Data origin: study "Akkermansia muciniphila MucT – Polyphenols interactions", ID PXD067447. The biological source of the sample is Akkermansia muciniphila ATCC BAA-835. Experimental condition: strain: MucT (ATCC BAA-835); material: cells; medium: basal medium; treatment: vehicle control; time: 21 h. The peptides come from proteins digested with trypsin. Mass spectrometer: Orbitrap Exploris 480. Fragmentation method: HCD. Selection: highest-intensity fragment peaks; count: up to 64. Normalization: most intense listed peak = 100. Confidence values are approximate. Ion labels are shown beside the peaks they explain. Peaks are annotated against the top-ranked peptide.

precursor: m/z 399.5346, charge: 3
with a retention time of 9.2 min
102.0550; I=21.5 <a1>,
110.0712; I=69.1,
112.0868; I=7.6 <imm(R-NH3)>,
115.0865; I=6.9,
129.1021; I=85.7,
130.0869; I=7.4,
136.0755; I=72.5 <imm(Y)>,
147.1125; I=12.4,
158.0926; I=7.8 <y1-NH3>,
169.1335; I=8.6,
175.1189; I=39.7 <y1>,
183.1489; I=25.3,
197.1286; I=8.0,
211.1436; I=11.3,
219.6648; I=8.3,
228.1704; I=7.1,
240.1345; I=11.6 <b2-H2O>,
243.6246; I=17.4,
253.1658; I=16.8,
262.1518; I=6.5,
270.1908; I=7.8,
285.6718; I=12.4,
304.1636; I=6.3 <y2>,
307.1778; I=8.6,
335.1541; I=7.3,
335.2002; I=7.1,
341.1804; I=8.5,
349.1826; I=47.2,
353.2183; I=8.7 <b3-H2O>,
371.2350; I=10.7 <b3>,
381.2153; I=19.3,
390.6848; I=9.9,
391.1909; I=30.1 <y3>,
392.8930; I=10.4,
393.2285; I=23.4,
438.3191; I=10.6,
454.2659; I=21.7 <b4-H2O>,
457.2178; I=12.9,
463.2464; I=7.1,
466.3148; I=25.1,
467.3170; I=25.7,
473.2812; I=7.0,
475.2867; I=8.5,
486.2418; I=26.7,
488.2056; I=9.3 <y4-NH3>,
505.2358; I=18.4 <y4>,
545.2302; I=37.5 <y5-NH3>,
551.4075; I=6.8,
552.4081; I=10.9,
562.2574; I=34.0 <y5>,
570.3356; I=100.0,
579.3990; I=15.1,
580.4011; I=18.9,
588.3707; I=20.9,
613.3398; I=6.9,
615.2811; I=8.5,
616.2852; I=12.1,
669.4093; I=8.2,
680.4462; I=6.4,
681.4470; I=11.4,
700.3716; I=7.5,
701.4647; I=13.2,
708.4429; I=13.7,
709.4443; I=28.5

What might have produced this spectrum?
1. EKITYGNSER	secure
Apparently also in the isolation window: IRPVLEHSSR/3 at m/z 398.56, with 262.1518: y2 | 270.1908: b2 | 349.1826: y3 | 466.3148: b4 | 486.2418: y4 | 579.3990: b5 | 615.2811: y5 | 708.4429: b6